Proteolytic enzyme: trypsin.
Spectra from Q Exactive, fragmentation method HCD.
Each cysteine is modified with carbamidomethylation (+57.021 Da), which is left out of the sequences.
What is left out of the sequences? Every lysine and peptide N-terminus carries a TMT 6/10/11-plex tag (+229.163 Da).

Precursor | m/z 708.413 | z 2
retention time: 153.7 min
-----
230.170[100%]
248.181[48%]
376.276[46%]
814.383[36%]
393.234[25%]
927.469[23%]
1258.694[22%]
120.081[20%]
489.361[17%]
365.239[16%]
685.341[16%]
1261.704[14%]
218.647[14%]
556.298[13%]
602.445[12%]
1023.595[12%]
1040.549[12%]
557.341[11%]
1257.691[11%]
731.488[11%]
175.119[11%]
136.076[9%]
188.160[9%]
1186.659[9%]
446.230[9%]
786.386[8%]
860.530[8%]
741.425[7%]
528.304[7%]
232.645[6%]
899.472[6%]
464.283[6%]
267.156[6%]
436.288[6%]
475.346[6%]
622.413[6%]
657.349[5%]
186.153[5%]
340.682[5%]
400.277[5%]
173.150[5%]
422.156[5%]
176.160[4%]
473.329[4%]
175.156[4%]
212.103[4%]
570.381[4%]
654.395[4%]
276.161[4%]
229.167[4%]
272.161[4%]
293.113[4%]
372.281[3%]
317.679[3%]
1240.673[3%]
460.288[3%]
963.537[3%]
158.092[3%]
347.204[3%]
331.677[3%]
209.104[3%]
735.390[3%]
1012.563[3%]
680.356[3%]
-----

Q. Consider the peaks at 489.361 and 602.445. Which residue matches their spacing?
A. The observed gap, 113.084, agrees with the residue mass of leucine or isoleucine (L/I), 113.084.

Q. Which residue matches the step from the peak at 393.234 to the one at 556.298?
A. The residue matching the gap of 163.064 is tyrosine (Y), residue mass 163.063.

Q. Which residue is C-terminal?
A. Lysine (K)

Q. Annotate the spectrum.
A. [(376.276, "y1"), (489.361, "y2"), (602.445, "y3"), (731.488, "y4"), (860.530, "y5"), (1023.595, "y6"), (393.234, "b1"), (556.298, "b2"), (685.341, "b3"), (814.383, "b4"), (927.469, "b5"), (1040.549, "b6"), (365.239, "a1"), (528.304, "a2"), (657.349, "a3"), (786.386, "a4"), (899.472, "a5"), (1012.563, "a6"), (422.156, "internal-YEE"), (136.076, "imm Y"), (230.170, "tag ion")]

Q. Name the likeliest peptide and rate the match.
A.
1. YYEELLK (99%)

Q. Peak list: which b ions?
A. b1, b2, b3, b4, b5 and b6.

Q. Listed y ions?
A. y1, y2, y3, y4, y5 and y6.

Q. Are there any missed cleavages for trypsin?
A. Count: 0.